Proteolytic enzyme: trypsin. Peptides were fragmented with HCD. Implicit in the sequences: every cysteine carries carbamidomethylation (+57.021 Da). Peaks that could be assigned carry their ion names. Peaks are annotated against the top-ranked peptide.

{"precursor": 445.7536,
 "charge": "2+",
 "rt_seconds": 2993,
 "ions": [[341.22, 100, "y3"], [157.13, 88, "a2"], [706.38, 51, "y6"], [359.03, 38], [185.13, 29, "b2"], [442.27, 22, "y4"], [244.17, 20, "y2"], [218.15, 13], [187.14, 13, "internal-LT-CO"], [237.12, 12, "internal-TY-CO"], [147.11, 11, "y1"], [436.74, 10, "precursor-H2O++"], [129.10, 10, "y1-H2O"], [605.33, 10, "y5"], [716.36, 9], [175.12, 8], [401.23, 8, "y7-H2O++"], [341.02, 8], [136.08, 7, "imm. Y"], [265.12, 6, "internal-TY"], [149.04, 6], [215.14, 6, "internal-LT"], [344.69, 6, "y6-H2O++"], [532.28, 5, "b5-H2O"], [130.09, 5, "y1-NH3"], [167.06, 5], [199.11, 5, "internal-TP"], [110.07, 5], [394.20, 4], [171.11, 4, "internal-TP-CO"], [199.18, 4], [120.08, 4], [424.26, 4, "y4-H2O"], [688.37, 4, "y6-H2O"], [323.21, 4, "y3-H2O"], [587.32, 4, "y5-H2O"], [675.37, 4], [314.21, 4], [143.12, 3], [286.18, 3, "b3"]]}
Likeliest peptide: ALTYTPPK - 99%
Modified residues: none
Calculated monoisotopic mass: 889.4909 Da
Intensity explained: 80%
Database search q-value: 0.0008
Observed mass: 889.493 Da
Stretches of unproven order: A1-L2